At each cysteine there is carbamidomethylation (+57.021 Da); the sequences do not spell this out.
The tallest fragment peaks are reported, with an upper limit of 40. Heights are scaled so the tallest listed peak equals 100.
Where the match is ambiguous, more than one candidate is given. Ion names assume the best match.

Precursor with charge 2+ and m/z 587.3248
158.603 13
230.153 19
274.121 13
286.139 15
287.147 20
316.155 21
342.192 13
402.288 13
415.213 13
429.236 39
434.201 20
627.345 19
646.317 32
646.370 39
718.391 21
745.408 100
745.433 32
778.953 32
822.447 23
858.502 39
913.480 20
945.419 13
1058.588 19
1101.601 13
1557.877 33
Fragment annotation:
- 745.408: y7
- 858.502: y8
- 429.236: b4
- 316.155: b3
- 434.201: y4
Candidate: SDLIVVLDSGR - 0.90
Modified residues: none; Molecular formula: C50H88N14O18; Precursor mass error: -4.3 ppm; Matched intensity: 34%; Species: Fasciola hepatica; Neutral mass: 1172.635 Da

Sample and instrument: The sample was sourced from Fasciola hepatica. The study characterises the protein cargo of extracellular vesicles released in vitro by adult Fasciola hepatica and isolated by a gravity flow dialysis method, comparing it with vesicles from differential centrifugation, and tests their immunomodulatory effects on murine dendritic cells. The deposited data are a shotgun proteomics identification of the gravity-flow vesicles. The digestion used trypsin.